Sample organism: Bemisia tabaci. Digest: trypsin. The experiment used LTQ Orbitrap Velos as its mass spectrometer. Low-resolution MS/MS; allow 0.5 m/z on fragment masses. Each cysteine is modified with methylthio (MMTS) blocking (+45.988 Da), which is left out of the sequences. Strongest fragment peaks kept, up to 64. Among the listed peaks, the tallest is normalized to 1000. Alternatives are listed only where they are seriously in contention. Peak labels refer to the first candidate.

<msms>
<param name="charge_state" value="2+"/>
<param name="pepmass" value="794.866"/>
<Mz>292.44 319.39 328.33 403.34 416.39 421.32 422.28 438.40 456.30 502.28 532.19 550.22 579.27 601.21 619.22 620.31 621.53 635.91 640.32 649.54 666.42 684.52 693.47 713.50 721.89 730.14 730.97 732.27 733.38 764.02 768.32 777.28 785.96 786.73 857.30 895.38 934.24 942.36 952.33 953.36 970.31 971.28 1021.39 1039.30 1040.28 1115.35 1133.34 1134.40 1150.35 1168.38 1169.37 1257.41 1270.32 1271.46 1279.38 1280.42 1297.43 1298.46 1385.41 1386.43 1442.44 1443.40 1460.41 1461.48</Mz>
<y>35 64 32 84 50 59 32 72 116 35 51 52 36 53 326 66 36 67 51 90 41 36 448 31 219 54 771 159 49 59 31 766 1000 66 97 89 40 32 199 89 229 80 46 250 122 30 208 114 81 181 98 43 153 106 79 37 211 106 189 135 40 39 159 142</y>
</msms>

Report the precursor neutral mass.
Subtract 1.00728 from the m/z and multiply the result by 2: 1587.717 Da.

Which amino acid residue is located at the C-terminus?
Lysine, symbol K.

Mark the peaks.
532.19 b4-H2O; 550.22 b4; 601.21 y5-H2O; 619.22 y5; 620.31 y5 iso1; 693.47 b11 2+; 721.89 b12 2+ or y12-H2O 2+; 730.97 y12 2+; 732.27 y6; 733.38 y6 iso1; 785.96 parent-H2O 2+; 857.30 b7; 895.38 y7; 934.24 y8-H2O; 942.36 a8; 952.33 y8; 953.36 y8 iso1; 970.31 b8; 971.28 b8 iso1; 1021.39 y9-H2O; 1039.30 y9; 1040.28 y9 iso1; 1115.35 b9-H2O; 1133.34 b9; 1134.40 b9 iso1; 1150.35 y10-H2O; 1168.38 y10; 1169.37 y10 iso1; 1270.32 b10; 1271.46 b10 iso1; 1279.38 y11-H2O; 1297.43 y11; 1298.46 y11 iso1; 1385.41 b11; 1386.43 b11 iso1; 1460.41 y12; 1461.48 y12 iso1

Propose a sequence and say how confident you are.
KYEESGYIYHDGK
Confidence: 0.99

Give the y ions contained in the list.
y5, y6, y7, y8, y9, y10, y11 and y12.

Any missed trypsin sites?
1 skipped, after K1.

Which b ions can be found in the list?
b4, b7, b8, b9, b10 and b11.

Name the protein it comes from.
Apolipophorins (BEMITA_LOCUS5570, A0A9P0F084), residues 2362 to 2374; the same sequence is also encoded elsewhere (other genes: 1).